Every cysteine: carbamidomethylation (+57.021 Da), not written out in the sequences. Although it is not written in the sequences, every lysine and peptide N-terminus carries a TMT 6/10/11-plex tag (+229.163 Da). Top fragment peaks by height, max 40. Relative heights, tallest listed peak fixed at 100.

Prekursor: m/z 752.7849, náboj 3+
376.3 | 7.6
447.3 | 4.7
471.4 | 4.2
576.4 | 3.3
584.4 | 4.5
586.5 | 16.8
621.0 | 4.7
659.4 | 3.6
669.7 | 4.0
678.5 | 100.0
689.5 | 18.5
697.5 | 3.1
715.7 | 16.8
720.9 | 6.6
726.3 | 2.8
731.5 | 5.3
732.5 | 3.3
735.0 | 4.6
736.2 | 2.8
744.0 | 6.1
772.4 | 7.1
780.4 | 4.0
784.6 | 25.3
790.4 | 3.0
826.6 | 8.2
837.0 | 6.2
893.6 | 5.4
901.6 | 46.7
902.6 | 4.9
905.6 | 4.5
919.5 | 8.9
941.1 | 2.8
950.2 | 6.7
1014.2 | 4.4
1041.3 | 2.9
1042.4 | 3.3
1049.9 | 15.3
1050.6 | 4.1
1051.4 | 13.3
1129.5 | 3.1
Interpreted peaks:
  376.3 y1
  447.3 y2
  471.4 b2
  576.4 y3
  584.4 b3
  621.0 b7 2+
  678.5 b8 2+
  689.5 y4
  697.5 b4
  715.7 y9 2+
  780.4 y10 2+
  784.6 b10 2+
  826.6 b5
  837.0 y11 2+
  893.6 y12 2+
  901.6 y6
  902.6 y6 13C
  905.6 b12 2+
  950.2 y13 2+
Interpretation: QLILEGKDPDLEAK - secure, 99%
Modified residues: only the fixed ones; Elemental formula: C93[13C]12H177N20[15N]3O30; Calculated mass: 2255.3345 Da; Share of listed intensity explained: 69%; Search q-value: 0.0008; Organism: Homo sapiens; Precursor neutral mass: 2255.333 Da

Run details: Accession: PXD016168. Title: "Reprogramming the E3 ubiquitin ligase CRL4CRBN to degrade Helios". Biological source: Homo sapiens. Conditions of this sample: run type: fraction series; strain: Jurkat; material: cells; health: T-cell acute lymphoblastic leukemia cell line; time: 4 hours; tmt channels: vehicle (DMSO) x3, ALV1 1 µM, ALV2 1 µM; fraction: 10. Proteolytic enzyme: trypsin. Fragmentation by CID; spectra measured on Orbitrap Fusion Lumos. Expect fragment mass errors of up to 0.5 m/z.